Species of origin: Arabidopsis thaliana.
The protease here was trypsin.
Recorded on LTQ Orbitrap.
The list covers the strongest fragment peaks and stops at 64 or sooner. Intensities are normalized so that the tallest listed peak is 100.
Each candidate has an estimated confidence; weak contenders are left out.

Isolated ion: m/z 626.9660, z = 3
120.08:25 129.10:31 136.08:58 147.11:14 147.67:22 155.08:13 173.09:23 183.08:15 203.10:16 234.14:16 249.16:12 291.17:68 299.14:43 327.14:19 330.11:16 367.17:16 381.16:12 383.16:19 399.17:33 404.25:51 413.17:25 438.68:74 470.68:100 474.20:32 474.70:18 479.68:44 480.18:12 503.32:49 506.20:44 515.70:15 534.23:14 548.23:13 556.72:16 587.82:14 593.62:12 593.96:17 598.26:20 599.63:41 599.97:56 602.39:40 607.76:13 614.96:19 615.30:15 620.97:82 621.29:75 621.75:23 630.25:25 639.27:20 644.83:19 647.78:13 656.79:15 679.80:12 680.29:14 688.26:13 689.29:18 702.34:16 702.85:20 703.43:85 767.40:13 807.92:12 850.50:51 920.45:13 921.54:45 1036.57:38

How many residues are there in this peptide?
Its length is 17 residues.

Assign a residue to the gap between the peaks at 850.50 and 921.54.
Spacing 71.04 -> alanine (A), residue mass 71.04.

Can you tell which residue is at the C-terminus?
Lysine, written K.

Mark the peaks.
  147.11 y1 +K
  234.14 y2 +S
  291.17 y3 +G
  404.25 y4 +I
  503.32 y5 +V
  602.39 y6 +V
  703.43 y7 +T
  850.50 y8 +F
  921.54 y9 +A
  1036.57 y10 +D
  644.83 y12++ +DH
  702.34 y13++ +D
  479.68 b8++
  639.27 b11++ +AFT
  129.10 y1-H2O
  183.08 b2-H2O
  330.11 b3-H2O
  688.26 b6-H2O
  413.17 b7-H2O++
  470.68 b8-H2O++
  506.20 b9-H2O++
  630.25 b11-H2O++
  679.80 b12-H2O++
  680.29 b12-NH3++
  173.09 a2
  620.97 precursor-H2O+++
  621.29 precursor-NH3+++
  120.08 Imm-F

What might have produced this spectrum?
* EAM(+15.99)KDDHDAFTVVIGSK (confidence 99%)